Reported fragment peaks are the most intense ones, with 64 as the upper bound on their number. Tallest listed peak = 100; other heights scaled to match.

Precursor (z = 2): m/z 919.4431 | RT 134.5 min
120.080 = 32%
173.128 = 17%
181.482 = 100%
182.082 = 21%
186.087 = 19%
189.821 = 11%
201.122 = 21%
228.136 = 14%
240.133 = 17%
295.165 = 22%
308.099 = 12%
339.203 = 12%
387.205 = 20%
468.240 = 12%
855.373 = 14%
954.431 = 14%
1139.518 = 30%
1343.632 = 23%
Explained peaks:
- 182.082: y1 +Y
- 295.165: y2 +L
- 186.087: b2 +AN
- 1139.518: b11
- 120.080: imm(F)
Top hit: ANPDPNTC(cam)LGVFGLSLY
Match probability: 0.90
Elemental formula: C82H124N20O26S; Calculated monoisotopic mass: 1836.8716 Da; Intensity explained: 30%; Bonds covered: 4 of 16; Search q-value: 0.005; Taxon: Homo sapiens; Measured neutral mass: 1836.872 Da; Peptide ends: one end was not made by the enzyme; Residues the ladder does not order: A1-N2, P3-V11, F12-S15

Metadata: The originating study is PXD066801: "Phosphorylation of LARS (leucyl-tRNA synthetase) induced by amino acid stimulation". The biological source of the sample is Homo sapiens. Experimental condition: strain: HEK293T; material: cells; genotype: overexpression of FLAG-tagged LARS; extract: anti-FLAG affinity purification, in-gel digest of LARS band. Protein digestion was performed with trypsin. The measurements were made on Orbitrap Eclipse.